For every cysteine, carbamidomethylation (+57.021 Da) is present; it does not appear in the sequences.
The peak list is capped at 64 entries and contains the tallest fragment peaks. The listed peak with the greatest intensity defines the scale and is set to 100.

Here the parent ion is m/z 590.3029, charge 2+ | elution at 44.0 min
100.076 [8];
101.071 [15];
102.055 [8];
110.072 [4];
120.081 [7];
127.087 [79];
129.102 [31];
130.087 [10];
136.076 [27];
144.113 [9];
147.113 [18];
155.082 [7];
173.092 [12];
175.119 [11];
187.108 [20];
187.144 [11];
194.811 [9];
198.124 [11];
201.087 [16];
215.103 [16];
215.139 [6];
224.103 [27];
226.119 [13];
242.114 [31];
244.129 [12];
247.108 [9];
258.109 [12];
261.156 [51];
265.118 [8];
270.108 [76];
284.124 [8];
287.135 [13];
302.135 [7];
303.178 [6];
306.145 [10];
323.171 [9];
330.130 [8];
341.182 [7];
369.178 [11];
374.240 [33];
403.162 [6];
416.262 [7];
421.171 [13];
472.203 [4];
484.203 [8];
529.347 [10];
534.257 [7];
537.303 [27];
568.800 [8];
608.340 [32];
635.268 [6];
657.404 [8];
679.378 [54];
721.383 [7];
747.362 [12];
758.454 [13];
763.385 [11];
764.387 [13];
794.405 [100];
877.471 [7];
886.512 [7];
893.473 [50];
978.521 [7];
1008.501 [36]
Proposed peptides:
  (+43.01)-KDVDAAYLNK - confident
Mods: carbamylation on the N-terminus
Precursor error: -1.6 ppm
Share of listed intensity explained: 58%
From protein: Keratin, type II cytoskeletal 4 (KRT4, P19013)
Protein positions: 246-255
Measured neutral mass: 1178.591 Da
Explained peaks:
y1-H2O	129.102
y1-NH3	130.087
imm. Y	136.076
a1	144.113
y1	147.113
DV-CO internal	187.108
DV internal	215.103
y2-NH3	244.129
DAA internal	258.109
y2	261.156
b2-NH3	270.108
b2	287.135
AAY internal	306.145
DVD internal	330.130
b3-NH3	369.178
y3	374.240
b4-NH3	484.203
y4	537.303
y5	608.340
y6	679.378
y7	794.405
y8	893.473
y9	1008.501
Probably co-isolated: EYQTQLIQR, charge 2, m/z 589.81; its peaks: y1 175.119, y2 303.178, y3 416.262, b3 421.171, y4 529.347, y5 657.404, y6 758.454, y7 886.512

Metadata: Species: Homo sapiens. Sample details: material: saliva; clinical group: healthy; fraction: 1. Digestion was done with trypsin. For these spectra the fragmentation method was HCD.